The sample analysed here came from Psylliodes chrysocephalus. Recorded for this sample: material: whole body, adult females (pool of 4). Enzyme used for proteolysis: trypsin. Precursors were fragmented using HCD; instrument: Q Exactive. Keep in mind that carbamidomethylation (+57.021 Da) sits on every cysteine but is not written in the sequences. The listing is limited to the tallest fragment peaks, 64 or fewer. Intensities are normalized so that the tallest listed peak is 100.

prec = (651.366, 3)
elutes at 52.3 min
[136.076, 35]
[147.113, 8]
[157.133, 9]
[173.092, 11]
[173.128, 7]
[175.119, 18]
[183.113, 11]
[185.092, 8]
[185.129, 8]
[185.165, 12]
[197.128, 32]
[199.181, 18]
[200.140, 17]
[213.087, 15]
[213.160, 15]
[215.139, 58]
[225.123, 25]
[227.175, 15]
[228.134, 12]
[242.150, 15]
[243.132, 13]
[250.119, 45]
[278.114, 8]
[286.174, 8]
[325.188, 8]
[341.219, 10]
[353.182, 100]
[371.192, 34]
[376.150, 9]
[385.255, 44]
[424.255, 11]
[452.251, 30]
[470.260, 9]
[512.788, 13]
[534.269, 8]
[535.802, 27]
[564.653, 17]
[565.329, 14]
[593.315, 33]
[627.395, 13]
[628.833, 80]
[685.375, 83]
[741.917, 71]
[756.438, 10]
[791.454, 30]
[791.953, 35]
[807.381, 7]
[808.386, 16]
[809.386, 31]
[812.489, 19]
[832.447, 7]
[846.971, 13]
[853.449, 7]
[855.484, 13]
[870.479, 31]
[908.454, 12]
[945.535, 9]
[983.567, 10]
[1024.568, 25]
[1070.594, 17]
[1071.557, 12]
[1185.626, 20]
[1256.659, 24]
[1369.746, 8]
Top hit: ELQVLLADSLNENKPLR
Match probability: 0.99
Modified residues: none | Matched intensity: 72% | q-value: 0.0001 | Source protein: W2 domain-containing protein (PSYICH_LOCUS12774, A0A9P0DA29) | Location: 260-276 | Protein's organism: Psylliodes chrysocephalus | Order taken from the database: E1-L2, N13-K14, P15-L16
Peak labels:
- 157.133: internal LA-CO
- 175.119: y1
- 185.129: internal LA
- 185.165: internal VL-CO
- 199.181: internal LL-CO
- 200.140: internal QV-CO
- 213.160: internal VL
- 215.139: a2
- 225.123: b2-H2O
- 227.175: internal LL
- 228.134: internal QV
- 242.150: internal LQ
- 243.132: b2
- 341.219: internal LQV
- 353.182: b3-H2O
- 371.192: b3
- 385.255: y3
- 452.251: b4-H2O
- 470.260: b4
- 535.802: y9²⁺
- 565.329: b5-H2O
- 593.315: y10²⁺
- 627.395: y5
- 628.833: y11²⁺
- 685.375: y12²⁺
- 741.917: y13²⁺
- 756.438: y6
- 791.454: y14²⁺
- 791.953: y14²⁺ M+1
- 846.971: y15-NH3²⁺
- 853.449: y7-NH3
- 855.484: y15²⁺
- 870.479: y7
- 983.567: y8
- 1070.594: y9
- 1185.626: y10
- 1256.659: y11
- 1369.746: y12